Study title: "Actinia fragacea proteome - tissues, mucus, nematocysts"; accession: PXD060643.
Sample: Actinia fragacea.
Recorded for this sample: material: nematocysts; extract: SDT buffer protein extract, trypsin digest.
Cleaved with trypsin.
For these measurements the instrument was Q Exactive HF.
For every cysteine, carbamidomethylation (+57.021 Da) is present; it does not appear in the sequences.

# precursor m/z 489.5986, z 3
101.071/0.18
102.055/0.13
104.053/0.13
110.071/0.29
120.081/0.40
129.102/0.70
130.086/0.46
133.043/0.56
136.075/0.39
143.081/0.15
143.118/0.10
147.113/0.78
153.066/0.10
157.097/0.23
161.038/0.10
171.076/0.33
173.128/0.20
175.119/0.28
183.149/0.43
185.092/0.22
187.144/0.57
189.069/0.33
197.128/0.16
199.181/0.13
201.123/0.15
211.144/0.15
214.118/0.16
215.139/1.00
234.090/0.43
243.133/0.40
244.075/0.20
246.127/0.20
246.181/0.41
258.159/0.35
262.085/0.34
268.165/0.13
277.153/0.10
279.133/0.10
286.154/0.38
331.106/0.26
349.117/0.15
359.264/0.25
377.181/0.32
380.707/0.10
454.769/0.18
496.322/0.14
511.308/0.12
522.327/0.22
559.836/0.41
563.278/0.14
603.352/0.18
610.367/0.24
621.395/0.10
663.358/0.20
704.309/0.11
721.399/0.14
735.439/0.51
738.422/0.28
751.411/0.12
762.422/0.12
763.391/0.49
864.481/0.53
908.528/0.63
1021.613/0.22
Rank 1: CTSPLGLQNHLVK
How sure: very high
Mods: only the fixed ones
Molecular formula: C63H107N19O19S
Intensity explained: 43%
Backbone bonds with an ion: 10 of 12
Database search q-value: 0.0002
From protein: Uncharacterized protein LOC116298543 (LOC116298543, A0A6P8ICS9)
Residues: 1146-1158
Measured neutral mass: 1465.774 Da
Fragment matches:
101.071,imm. Q
110.071,imm. H
129.102,y1-H2O
130.086,y1-NH3
133.043,a1
147.113,y1
234.090,a2
244.075,b2-H2O
246.181,y2
262.085,b2
268.165,internal-PLG
331.106,b3-H2O
349.117,b3
359.264,y3
454.769,y8++
496.322,y4
511.308,y9++
559.836,y10++
603.352,y11++
610.367,y5
721.399,y6-NH3
738.422,y6
908.528,y8
1021.613,y9
Apparently also in the isolation window: IENVYIVK, 2+, precursor 489.29. Ions: b2 243.133, y4 522.327, y5 621.395, y6 735.439, y7 864.481